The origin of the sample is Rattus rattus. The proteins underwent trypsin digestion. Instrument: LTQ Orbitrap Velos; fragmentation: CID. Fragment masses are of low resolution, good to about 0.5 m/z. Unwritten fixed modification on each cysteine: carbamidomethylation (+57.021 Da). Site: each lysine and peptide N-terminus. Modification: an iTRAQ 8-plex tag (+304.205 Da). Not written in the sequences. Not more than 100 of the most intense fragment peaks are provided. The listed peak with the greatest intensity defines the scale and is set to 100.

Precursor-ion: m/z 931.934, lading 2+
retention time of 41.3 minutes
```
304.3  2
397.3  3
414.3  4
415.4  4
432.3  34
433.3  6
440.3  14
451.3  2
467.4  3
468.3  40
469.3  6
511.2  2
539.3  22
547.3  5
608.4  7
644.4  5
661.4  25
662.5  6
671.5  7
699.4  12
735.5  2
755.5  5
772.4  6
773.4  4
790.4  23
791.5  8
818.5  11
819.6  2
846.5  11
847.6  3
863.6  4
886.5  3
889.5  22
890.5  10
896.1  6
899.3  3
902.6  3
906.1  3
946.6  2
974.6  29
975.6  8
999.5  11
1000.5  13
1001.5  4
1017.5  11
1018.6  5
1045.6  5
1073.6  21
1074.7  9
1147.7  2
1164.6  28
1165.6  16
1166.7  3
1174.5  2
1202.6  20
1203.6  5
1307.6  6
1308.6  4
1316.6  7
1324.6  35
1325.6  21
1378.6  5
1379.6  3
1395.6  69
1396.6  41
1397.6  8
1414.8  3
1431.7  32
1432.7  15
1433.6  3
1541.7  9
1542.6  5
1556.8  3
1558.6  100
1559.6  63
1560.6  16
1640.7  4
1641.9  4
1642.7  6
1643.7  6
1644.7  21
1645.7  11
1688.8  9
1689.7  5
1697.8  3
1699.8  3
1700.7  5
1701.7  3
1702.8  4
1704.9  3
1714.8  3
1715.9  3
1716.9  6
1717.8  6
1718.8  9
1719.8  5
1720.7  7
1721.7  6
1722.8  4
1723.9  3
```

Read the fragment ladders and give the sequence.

Precursor (2+) at m/z 931.934: neutral mass 1861.853 Da.

Series: y; read from: C-terminus; start: water plus a proton (19.018):
y2 304.3: +285.3 = a gap that fits E + R, or V + W (order open)
y3 432.3: +128.0 = Q
y4 547.3: +115.0 = D
y5 661.4: +114.1 = N
y6 790.4: +129.0 = E
y7 889.5: +99.1 = V
y8 1017.5: +128.0 = Q
y9 1164.6: +147.1 = F
y10 1324.6: +160.0 = C(+57.02)
y11 1395.6: +71.0 = A
Remainder from the last y ion to MH+: 467.3 = Y with the terminal +304.21

b series, N-terminal residue first, counted from a proton (1.007):
b1 468.3: +467.3 = Y with the terminal +304.21
b2 539.3: +71.0 = A
b3 699.4: +160.1 = C(+57.02)
b4 846.5: +147.1 = F
b5 974.6: +128.1 = Q
b6 1073.6: +99.0 = V
b7 1202.6: +129.0 = E
b8 1316.6: +114.0 = N
b9 1431.7: +115.1 = D
b11 1688.8: +257.1 = a gap that fits A + W, or C(+57.02) + P, or E + Q, or R + T (order open)
Between the last b ion and the whole peptide (MH+ - H2O): 156.1 = R

From b 1688.8, y 304.3 and the neutral mass: 129.2 = E

So the match is YACFQVENDQER, and its mass works out to 1861.857 Da.

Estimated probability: 99%
Identified fragments:
304.3,y2
414.3,y3-H2O
432.3,y3
433.3,y3 isotope
440.3,a1
468.3,b1
469.3,b1 isotope
539.3,b2
547.3,y4
661.4,y5
662.5,y5 isotope
671.5,a3
699.4,b3
772.4,y6-H2O
790.4,y6
791.5,y6 isotope
818.5,a4
846.5,b4
847.6,b4 isotope
889.5,y7
890.5,y7 isotope
946.6,a5
974.6,b5
975.6,b5 isotope
999.5,y8-H2O
1000.5,y8-NH3
1001.5,y8-NH3 isotope
1017.5,y8
1018.6,y8 isotope
1045.6,a6
1073.6,b6
1074.7,b6 isotope
1164.6,y9
1165.6,y9 isotope
1202.6,b7
1203.6,b7 isotope
1307.6,y10-NH3
1308.6,y10-NH3 isotope
1316.6,b8
1324.6,y10
1325.6,y10 isotope
1378.6,y11-NH3
1379.6,y11-NH3 isotope
1395.6,y11
1396.6,y11 isotope
1414.8,b9-NH3
1431.7,b9
1432.7,b9 isotope
1541.7,b10-H2O
1688.8,b11
1689.7,b11 isotope